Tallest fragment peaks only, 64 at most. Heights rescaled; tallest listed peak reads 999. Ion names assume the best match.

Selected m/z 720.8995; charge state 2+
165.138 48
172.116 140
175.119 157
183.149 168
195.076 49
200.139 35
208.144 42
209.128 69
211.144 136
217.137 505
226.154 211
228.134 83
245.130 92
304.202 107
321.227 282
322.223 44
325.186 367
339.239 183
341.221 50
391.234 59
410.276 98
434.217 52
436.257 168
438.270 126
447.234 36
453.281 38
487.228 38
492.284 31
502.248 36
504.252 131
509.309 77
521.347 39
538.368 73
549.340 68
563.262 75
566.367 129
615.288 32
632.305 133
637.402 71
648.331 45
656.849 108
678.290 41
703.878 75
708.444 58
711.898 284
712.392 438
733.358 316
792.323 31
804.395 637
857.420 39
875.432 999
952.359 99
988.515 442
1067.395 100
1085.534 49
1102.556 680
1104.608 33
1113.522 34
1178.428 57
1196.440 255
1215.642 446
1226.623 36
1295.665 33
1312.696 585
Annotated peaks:
175.12 → y1
183.15 → internal-PL-CO
200.14 → internal-LN-CO
208.14 → b2-H2O
209.13 → b2-NH3
211.14 → internal-PL
226.15 → b2
228.13 → internal-LN
321.23 → b3-H2O
325.19 → internal-PLN
339.24 → b3
436.26 → b4-NH3
438.27 → internal-PLNL
447.23 → y5
453.28 → b4
487.23 → y6-NH3
504.25 → y6
509.31 → internal-PLNLA
538.37 → a5
549.34 → b5-NH3
566.37 → b5
615.29 → y7-NH3
632.31 → y7
637.40 → b6
656.85 → y14++
708.44 → b7
711.90 → prec-H2O++
712.39 → prec-NH3++
733.36 → y8
804.40 → y9
857.42 → y10-H2O
875.43 → y10
988.52 → y11
1085.53 → y12-NH3
1102.56 → y12
1104.61 → b12-H2O
1215.64 → y13
1295.67 → y14-NH3
1312.70 → y14
Peptide: KPLNLAATQGGASGR
Est. probability: 99%
Alternatives: none
Calculated monoisotopic mass: 1439.7845 Da | Backbone bonds with an ion: 11 of 14 | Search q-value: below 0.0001 | Source protein: Ribosome maturation factor RimM (rimM, Q1LQE1) | Location: 9-23 | Species: Cupriavidus metallidurans | Neutral mass: 1439.784 Da
Probably co-isolated: MIEDC(cam)NDEVC(cam)R/2 at m/z 720.78, with b2 245.13, y3 434.22, y4 563.26, y5 678.29, y7 952.36

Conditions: The sample was sourced from Cupriavidus metallidurans CH34. Conditions of this sample: medium: Tris-buffered mineral salt medium with sodium gluconate. Proteolysis: trypsin. Precursors were fragmented using HCD; instrument: Orbitrap Exploris 480.